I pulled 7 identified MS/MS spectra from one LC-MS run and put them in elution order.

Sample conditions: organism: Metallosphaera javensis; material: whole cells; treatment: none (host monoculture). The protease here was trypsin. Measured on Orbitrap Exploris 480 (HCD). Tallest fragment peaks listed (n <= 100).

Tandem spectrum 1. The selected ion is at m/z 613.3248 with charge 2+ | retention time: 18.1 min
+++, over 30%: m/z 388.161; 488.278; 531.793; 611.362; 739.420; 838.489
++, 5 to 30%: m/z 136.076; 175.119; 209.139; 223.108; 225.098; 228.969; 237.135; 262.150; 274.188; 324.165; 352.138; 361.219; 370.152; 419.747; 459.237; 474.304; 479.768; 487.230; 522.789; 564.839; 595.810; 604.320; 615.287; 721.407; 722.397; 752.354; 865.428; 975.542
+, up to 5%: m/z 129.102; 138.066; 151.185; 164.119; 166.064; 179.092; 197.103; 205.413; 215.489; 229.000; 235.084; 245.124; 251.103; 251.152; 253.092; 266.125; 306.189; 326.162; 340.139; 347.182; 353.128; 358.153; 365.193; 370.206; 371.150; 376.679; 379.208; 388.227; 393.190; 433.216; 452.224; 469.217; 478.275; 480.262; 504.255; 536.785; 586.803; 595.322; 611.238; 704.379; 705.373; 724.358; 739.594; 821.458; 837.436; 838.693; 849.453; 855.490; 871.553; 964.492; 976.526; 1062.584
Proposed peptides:
1. YSHVQHIVSR | high, 99%
Modifications: none
Formula: C54H84N18O15
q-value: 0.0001
Peak annotations: 136.076 is immonium Y; 175.119 is y1; 197.103 is SH-CO internal; 209.139 is HV-CO internal; 223.108 is a2; 225.098 is SH internal; 237.135 is HV internal; 245.124 is y2-NH3; 251.103 is b2; 251.152 is HI internal; 262.150 is y2; 266.125 is QH internal; 306.189 is y5^2+; 324.165 is SHV internal; 361.219 is y3; 365.193 is HVQ internal; 370.152 is b3-H2O; 376.679 is b6^2+; 379.208 is QHI internal; 388.161 is b3; 419.747 is y7^2+; 433.216 is b7^2+; 452.224 is SHVQ internal; 459.237 is a4; 469.217 is b4-H2O; 474.304 is y4; 478.275 is VQHI internal; 479.768 is y8-NH3^2+; 487.230 is b4; 488.278 is y8^2+; 522.789 is y9-H2O^2+; 531.793 is y9^2+; 604.320 is p-H2O^2+; 611.362 is y5; 615.287 is b5; 721.407 is y6-H2O; 722.397 is y6-NH3; 739.420 is y6; 752.354 is b6; 821.458 is y7-NH3; 837.436 is a7; 838.489 is y7; 865.428 is b7; 964.492 is b8; 975.542 is y8; 1062.584 is y9

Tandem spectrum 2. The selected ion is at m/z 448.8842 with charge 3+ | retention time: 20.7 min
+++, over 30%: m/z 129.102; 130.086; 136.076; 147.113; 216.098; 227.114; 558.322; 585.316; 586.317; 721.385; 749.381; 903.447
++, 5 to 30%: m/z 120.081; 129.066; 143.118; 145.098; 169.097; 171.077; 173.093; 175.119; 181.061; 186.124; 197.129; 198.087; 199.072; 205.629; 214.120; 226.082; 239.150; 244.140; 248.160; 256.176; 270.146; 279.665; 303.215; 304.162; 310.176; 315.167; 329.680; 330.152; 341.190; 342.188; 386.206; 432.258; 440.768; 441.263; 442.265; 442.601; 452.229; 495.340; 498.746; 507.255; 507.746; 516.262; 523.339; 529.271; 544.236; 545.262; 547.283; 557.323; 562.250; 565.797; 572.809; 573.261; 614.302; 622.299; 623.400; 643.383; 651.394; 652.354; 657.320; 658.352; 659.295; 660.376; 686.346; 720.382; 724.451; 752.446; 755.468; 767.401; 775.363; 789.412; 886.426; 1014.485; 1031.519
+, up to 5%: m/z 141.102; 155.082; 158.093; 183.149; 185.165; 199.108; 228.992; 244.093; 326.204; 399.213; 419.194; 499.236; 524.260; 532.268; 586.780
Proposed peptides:
1. TADREIPEEER | fairly high, 90%
Modifications: none
Formula: C54H89N17O23
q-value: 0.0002
Peak annotations: 145.098 is a2; 155.082 is b2-H2O; 158.093 is y1-NH3; 173.093 is b2; 175.119 is y1; 304.162 is y2; 330.152 is y5^2+; 529.271 is y8^2+; 544.236 is y4-H2O; 562.250 is y4; 573.261 is b5; 586.780 is y9^2+; 622.299 is y10^2+; 658.352 is a6; 659.295 is y5; 686.346 is b6

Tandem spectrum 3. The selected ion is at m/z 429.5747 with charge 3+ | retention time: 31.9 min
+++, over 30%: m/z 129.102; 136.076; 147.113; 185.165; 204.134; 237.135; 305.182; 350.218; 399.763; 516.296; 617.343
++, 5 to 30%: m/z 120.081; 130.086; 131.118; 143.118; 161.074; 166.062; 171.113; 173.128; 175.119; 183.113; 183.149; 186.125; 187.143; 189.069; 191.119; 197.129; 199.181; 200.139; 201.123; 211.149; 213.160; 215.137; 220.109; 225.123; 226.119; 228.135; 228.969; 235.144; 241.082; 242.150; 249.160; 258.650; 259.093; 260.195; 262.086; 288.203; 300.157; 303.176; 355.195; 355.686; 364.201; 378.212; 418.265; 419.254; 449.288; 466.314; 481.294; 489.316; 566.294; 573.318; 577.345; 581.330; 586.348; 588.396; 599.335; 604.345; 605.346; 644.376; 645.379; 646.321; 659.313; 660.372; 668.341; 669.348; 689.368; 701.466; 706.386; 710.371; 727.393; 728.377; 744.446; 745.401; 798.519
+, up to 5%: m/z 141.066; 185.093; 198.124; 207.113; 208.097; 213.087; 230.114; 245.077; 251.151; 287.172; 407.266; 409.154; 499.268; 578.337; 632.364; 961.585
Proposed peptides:
1. VHIVQEYITGK | high, 99%
Modifications: none
Formula: C59H95N15O17
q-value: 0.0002
Peak annotations: 129.102 is y1-H2O; 130.086 is y1-NH3; 136.076 is immonium Y; 147.113 is y1; 186.125 is y2-H2O; 201.123 is y4-NH3^2+; 204.134 is y2; 237.135 is b2; 287.172 is y3-H2O; 305.182 is y3; 350.218 is b3; 355.686 is y6^2+; 418.265 is y4; 449.288 is b4; 577.345 is b5; 581.330 is y5; 706.386 is b6; 710.371 is y6

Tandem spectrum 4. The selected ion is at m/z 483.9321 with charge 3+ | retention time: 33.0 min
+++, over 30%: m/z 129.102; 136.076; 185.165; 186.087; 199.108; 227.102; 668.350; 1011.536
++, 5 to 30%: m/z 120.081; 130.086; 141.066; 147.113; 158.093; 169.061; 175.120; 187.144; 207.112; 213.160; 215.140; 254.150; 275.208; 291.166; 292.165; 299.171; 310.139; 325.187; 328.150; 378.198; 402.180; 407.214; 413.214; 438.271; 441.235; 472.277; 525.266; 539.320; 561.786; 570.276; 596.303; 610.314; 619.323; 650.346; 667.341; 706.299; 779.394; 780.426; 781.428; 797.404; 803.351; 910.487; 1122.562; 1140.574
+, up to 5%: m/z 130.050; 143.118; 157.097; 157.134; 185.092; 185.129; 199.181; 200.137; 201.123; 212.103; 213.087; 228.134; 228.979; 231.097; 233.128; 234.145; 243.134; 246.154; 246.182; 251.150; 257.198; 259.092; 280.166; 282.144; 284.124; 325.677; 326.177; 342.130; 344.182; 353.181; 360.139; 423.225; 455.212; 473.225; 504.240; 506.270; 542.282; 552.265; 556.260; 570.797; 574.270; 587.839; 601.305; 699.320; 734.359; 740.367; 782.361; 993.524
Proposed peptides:
1. VLPETLEETYKK | high, 99%
Modifications: none
Formula: C66H108N14O22
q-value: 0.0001
Peak annotations: 129.102 is y1-H2O; 130.086 is y1-NH3; 136.076 is immonium Y; 147.113 is y1; 185.165 is a2; 187.144 is TL-CO internal; 199.108 is PE-CO internal; 213.087 is ET-H2O internal; 213.160 is b2; 215.140 is TL internal; 227.102 is PE internal; 231.097 is ET internal; 243.134 is LE internal; 257.198 is y2-H2O; 259.092 is EE internal; 275.208 is y2; 292.165 is YK internal; 310.139 is PET-H2O internal; 325.677 is y5-H2O^2+; 328.150 is PET internal; 342.130 is EET-H2O internal; 344.182 is ETL internal; 360.139 is EET internal; 413.214 is y10^3+; 438.271 is y3; 441.235 is LPET internal; 473.225 is ETLE internal; 506.270 is y8^2+; 539.320 is y4; 561.786 is y9-H2O^2+; 570.276 is PETLE internal; 570.797 is y9^2+; 610.314 is y10-H2O^2+; 619.323 is y10^2+; 650.346 is y5-H2O; 699.320 is PETLEE internal; 779.394 is y6-H2O; 797.404 is y6; 910.487 is y7; 993.524 is y8-H2O; 1011.536 is y8; 1122.562 is y9-H2O; 1140.574 is y9

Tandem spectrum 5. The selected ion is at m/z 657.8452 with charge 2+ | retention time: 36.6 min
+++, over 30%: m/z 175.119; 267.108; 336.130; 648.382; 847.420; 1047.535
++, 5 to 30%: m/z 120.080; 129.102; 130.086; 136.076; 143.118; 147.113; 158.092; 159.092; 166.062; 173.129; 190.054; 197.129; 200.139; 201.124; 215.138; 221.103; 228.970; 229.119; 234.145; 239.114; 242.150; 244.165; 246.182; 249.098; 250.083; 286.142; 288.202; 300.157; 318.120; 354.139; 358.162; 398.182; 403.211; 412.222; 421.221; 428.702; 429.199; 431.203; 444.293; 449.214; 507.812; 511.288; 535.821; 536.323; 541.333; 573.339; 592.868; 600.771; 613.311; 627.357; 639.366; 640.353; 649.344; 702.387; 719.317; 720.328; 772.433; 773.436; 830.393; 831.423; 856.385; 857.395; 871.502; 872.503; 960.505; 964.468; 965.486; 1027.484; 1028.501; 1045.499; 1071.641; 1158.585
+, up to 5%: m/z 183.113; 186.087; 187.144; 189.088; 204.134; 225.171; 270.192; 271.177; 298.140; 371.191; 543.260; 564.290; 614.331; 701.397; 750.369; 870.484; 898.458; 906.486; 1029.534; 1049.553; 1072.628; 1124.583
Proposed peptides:
1. RIPMDEVGELR | fairly high, 90%
Modifications: none
Formula: C55H95N17O18S
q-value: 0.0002
Peak annotations: 158.092 is y1-NH3; 175.119 is y1; 270.192 is b2; 271.177 is y2-NH3; 288.202 is y2; 421.221 is b7^2+; 573.339 is y5; 613.311 is b5; 649.344 is p-NH3^2+; 702.387 is y6; 898.458 is b8; 1027.484 is b9; 1045.499 is y9; 1158.585 is y10

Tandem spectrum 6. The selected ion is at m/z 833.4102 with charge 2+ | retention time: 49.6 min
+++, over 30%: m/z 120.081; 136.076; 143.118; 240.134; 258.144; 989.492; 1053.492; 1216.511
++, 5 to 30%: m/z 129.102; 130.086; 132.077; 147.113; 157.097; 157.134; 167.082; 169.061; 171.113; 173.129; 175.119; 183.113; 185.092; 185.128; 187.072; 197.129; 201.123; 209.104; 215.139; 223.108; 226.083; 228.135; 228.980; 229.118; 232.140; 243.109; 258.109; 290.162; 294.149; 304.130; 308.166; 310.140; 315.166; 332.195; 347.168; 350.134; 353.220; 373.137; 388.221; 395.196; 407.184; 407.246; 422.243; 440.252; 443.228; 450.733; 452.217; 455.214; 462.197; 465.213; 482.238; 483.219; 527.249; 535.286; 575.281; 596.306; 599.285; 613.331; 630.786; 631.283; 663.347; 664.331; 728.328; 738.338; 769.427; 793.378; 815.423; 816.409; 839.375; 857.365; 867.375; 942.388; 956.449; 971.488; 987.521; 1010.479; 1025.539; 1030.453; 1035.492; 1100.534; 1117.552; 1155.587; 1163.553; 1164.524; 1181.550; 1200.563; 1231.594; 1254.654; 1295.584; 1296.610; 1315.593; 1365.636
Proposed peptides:
1. GISLNQPVEEFGTM[Oxidation]K | high, 99%
Modifications: oxidation on M14
Formula: C72H116N18O25S
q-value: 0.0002
Peak annotations: 120.081 is immonium F; 129.102 is y1-H2O; 130.086 is y1-NH3; 143.118 is a2; 147.113 is y1; 171.113 is b2; 240.134 is b3-H2O; 258.144 is b3; 294.149 is y2; 315.166 is SLN internal; 353.220 is b4-H2O; 388.221 is y4-CH4SO; 395.196 is y3; 443.228 is SLNQ internal; 452.217 is y4; 455.214 is PVEE internal; 527.249 is y9^2+; 535.286 is y5-CH4SO; 596.306 is b6-NH3; 599.285 is y5; 613.331 is b6; 664.331 is y6-CH4SO; 728.328 is y6; 793.378 is y7-CH4SO; 857.365 is y7; 956.449 is y8; 989.492 is y9-CH4SO; 1053.492 is y9; 1117.552 is y10-CH4SO; 1164.524 is y10-NH3; 1181.550 is y10; 1231.594 is y11-CH4SO; 1295.584 is y11

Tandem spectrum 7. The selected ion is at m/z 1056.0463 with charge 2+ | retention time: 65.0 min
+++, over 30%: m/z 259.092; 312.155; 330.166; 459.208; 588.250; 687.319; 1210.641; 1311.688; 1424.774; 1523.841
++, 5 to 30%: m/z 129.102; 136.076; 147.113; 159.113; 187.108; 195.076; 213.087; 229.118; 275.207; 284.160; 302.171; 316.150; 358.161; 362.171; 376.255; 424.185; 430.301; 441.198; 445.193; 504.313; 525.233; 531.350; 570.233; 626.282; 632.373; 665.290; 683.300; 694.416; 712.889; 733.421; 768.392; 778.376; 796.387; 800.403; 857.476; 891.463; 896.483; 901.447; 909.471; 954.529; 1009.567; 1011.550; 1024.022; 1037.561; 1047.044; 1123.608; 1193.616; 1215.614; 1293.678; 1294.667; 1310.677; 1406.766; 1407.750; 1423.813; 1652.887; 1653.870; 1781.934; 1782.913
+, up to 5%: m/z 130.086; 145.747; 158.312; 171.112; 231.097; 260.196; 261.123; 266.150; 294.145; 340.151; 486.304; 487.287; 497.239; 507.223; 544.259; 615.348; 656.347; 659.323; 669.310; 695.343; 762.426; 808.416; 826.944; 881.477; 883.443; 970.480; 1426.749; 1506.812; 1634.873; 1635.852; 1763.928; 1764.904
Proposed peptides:
1. [Acetyl]-TSVEEVLTSNLYTQQTKK | high, 99%
Modifications: acetylation on the N-terminus
Formula: C91H151N23O34
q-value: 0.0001
Peak annotations: 129.102 is y1-H2O; 130.086 is y1-NH3; 136.076 is immonium Y; 147.113 is y1; 159.113 is SV-CO internal; 187.108 is SV internal; 213.087 is b2-H2O; 229.118 is VE internal; 231.097 is b2; 259.092 is EE internal; 275.207 is y2; 302.171 is a3; 312.155 is b3-H2O; 316.150 is SVE internal; 330.166 is b3; 340.151 is VEE-H2O internal; 358.161 is VEE internal; 376.255 is y3; 441.198 is b4-H2O; 445.193 is SVEE internal; 459.208 is b4; 486.304 is y4-H2O; 487.287 is y4-NH3; 504.313 is y4; 588.250 is b5; 615.348 is y5-NH3; 632.373 is y5; 656.347 is y11^2+; 659.323 is a6; 669.310 is b6-H2O; 687.319 is b6; 712.889 is y12^2+; 733.421 is y6; 762.426 is y13^2+; 800.403 is b7; 826.944 is y14^2+; 883.443 is b8-H2O; 891.463 is y15^2+; 896.483 is y7; 901.447 is b8; 970.480 is b9-H2O; 1009.567 is y8; 1047.044 is p-H2O^2+; 1123.608 is y9; 1193.616 is y10-NH3; 1210.641 is y10; 1215.614 is b11; 1293.678 is y11-H2O; 1294.667 is y11-NH3; 1311.688 is y11; 1406.766 is y12-H2O; 1407.750 is y12-NH3; 1424.774 is y12; 1506.812 is y13-NH3; 1523.841 is y13; 1634.873 is y14-H2O; 1635.852 is y14-NH3; 1652.887 is y14; 1763.928 is y15-H2O; 1764.904 is y15-NH3; 1781.934 is y15